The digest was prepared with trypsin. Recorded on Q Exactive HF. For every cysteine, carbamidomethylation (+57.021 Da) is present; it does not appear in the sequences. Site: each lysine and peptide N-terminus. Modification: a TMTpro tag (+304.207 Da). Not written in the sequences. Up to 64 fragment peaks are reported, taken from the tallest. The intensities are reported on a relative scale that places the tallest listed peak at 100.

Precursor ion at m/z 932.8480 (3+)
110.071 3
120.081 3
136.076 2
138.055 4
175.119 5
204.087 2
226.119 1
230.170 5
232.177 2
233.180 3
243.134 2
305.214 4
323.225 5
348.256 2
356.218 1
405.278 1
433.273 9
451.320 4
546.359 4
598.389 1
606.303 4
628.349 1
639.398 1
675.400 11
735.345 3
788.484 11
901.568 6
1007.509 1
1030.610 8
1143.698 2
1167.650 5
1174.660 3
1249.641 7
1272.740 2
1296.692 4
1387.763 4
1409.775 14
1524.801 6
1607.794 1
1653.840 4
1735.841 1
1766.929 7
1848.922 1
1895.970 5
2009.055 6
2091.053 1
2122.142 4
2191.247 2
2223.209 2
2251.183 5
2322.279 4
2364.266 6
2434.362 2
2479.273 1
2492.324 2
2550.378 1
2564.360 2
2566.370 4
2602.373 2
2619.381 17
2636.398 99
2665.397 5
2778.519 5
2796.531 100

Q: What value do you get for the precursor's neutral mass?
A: A neutral mass of 2795.522 Da follows from (m/z − 1.00728) × 3.

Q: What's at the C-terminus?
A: Residue: arginine (R).

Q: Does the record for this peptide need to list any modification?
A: No, none.

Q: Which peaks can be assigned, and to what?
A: [(175.119, "y1 +R"), (606.303, "y5"), (735.345, "y6 +E"), (1167.650, "y7 +K"), (1296.692, "y8 +E"), (1409.775, "y9 +L"), (1524.801, "y10 +D"), (1653.840, "y11 +E"), (1766.929, "y12 +L"), (1895.970, "y13 +E"), (2009.055, "y14 +L"), (2122.142, "y15 +I"), (2251.183, "y16 +E"), (2364.266, "y17 +I"), (433.273, "b1 +Q"), (546.359, "b2 +I"), (675.400, "b3 +E"), (788.484, "b4 +I"), (901.568, "b5 +L"), (1030.610, "b6 +E"), (1143.698, "b7 +L"), (1272.740, "b8 +E"), (1387.763, "b9 +D"), (2191.247, "b13"), (405.278, "a1"), (2796.531, "precursor"), (356.218, "internal IEI"), (305.214, "cleaved tag")]

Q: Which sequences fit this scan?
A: QIEILELEDLEKECSLAR (confidence 99%)

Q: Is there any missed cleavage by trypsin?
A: The number of missed sites is 1: after K12.

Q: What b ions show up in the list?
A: b1, b2, b3, b4, b5, b6, b7, b8, b9 and b13.